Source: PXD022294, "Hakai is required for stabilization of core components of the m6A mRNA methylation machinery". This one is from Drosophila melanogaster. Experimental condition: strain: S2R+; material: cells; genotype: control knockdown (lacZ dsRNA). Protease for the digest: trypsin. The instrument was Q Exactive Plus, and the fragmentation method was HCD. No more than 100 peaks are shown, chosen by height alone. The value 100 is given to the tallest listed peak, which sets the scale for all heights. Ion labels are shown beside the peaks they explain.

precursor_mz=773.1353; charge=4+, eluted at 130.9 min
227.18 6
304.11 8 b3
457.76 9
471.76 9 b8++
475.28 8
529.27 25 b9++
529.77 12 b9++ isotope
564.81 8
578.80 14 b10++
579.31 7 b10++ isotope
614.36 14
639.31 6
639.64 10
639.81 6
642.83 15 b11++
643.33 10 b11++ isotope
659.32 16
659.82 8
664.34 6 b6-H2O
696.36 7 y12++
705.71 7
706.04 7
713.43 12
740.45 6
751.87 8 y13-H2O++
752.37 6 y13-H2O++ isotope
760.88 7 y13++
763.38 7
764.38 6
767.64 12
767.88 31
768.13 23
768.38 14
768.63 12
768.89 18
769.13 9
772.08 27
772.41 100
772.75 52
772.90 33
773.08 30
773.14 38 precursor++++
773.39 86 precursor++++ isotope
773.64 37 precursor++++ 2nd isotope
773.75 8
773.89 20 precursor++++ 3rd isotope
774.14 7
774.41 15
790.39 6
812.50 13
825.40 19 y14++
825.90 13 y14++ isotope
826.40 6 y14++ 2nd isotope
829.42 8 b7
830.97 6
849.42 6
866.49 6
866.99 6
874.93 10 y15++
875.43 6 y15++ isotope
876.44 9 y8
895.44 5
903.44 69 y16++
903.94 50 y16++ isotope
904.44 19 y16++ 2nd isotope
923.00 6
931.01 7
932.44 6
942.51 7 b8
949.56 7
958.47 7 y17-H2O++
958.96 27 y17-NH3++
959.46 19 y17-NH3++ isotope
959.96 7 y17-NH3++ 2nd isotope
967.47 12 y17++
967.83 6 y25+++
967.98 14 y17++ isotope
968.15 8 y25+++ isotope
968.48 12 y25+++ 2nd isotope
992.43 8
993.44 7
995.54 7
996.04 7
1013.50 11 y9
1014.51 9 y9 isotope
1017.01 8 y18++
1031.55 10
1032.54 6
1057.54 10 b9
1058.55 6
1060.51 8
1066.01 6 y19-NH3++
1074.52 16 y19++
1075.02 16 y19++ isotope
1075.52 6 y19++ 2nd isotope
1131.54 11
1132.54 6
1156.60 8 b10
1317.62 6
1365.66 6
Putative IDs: {"STDIKHFIDVQGVEELHQHSSEGQQLK": 0.99}
Mods: none | Elemental formula: C133H209N39O46 | Mass error: -3.0 ppm | Share of listed intensity explained: 52% | Cleavages seen: 13 of 26 | Precursor neutral mass: 3088.512 Da | Residues the ladder does not order: S1-T2, I4-F7, L16-Q18, S20-K27